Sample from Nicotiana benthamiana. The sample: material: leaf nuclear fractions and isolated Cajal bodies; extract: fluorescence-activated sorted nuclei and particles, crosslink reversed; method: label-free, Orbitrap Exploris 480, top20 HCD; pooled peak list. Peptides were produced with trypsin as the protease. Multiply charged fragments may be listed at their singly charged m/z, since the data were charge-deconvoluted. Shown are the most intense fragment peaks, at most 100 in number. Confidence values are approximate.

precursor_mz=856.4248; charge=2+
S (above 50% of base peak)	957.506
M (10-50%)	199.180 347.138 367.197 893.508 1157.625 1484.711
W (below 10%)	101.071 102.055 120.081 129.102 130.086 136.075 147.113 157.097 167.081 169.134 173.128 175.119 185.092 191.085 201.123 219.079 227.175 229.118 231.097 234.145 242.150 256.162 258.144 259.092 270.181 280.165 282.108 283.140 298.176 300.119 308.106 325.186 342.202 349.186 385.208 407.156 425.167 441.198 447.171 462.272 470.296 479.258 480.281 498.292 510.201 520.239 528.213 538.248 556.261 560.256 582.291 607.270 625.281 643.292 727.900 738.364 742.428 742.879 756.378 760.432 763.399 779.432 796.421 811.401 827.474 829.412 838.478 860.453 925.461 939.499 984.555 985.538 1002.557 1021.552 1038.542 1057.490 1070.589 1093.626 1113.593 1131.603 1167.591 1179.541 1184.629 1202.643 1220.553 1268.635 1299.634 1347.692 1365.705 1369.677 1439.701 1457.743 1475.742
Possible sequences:
1. M[+15.9949]AQYAEELW[+15.9949]GLLQK [70%]
Neutral mass: 1710.835 Da
Fragment ions: 101.07: immonium Q, 102.06: immonium E, 129.10: y(1)-H2O, 130.09: y(1)-NH3, 136.08: immonium Y, 147.11: y(1), 191.09: a(2), 219.08: b(2), 258.14: y(2)-NH3, 283.14: b(3)-CH4SO, 347.14: b(3), 510.20: b(4), 760.43: y(6), 984.56: y(8)-H2O, 985.54: y(8)-NH3, 1002.56: y(8), 1113.59: y(9)-H2O, 1131.60: y(9), 1184.63: y(10)-H2O, 1202.64: y(10), 1347.69: y(11)-H2O, 1365.71: y(11), 1475.74: y(12)-H2O